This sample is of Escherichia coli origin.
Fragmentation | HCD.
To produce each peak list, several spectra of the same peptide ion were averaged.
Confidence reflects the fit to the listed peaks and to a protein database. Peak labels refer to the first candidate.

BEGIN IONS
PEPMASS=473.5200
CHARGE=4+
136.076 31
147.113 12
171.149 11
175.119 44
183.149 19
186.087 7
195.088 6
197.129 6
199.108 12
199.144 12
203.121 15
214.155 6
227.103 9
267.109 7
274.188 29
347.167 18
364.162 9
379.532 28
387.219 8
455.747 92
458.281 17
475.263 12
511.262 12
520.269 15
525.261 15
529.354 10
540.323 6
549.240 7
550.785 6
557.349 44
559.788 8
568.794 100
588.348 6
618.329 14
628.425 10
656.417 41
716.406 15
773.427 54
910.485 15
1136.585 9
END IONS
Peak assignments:
- 175.119: y1 +R
- 347.167: y3 +GD
- 475.263: y4 +K
- 588.348: y5 +L
- 716.406: y7 +GA
- 773.427: y8 +G
- 387.219: y8^2
- 910.485: y9 +H
- 455.747: y9^2
- 520.269: y10^2 +E
- 1136.585: y11 +P
- 568.794: y11^2
- 379.532: y11^3
- 618.329: y12^2 +V
- 458.281: b4
- 557.349: b5 +V
- 656.417: b6 +V
- 511.262: y10-H2O^2
- 559.788: y11-H2O^2
- 540.323: b5-NH3
- 529.354: a5
- 628.425: a6
- 171.149: internal-VV-CO
- 186.087: internal-GGA
- 195.088: internal-HG
- 197.129: internal-VP
- 199.108: internal-PE-CO
- 199.144: internal-VV
- 227.103: internal-PE
- 267.109: internal-EH
- 364.162: internal-PEH
- 549.240: internal-PEHGGA
Candidates:
  KVMVVVVPEHGGALKGDR (prob. 0.99)
Mods: none
Matched intensity: 83%
Bond coverage: 12 of 17
Organism: Escherichia coli